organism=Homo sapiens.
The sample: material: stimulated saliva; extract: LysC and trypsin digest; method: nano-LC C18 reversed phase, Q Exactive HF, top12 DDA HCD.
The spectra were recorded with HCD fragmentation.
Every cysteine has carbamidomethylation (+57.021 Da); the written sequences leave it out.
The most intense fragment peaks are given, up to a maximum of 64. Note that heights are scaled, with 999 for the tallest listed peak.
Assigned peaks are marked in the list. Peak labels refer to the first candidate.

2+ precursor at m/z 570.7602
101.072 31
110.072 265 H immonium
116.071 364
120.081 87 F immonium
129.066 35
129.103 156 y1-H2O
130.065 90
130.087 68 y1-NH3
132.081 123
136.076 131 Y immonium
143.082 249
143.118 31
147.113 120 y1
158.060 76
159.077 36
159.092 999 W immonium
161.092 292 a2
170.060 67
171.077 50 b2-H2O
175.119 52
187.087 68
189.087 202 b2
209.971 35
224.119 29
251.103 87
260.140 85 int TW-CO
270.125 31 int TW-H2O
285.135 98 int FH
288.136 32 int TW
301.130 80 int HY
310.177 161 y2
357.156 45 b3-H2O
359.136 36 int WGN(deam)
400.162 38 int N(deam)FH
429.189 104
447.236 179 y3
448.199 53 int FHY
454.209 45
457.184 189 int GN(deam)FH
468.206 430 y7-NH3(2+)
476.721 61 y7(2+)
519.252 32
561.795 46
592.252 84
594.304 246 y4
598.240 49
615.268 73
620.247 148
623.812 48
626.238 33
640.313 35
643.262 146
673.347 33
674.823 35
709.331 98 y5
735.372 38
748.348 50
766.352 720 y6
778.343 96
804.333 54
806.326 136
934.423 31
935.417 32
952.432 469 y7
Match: STWGN(deam)FHYK
Certainty: 99%
Chemical formula: C54H69N13O15 | Calculated monoisotopic mass: 1139.5036 Da | Precursor error: +2.0 ppm | Matched intensity: 67% | Precursor neutral mass: 1139.506 Da | Residues the ladder does not order: S1-T2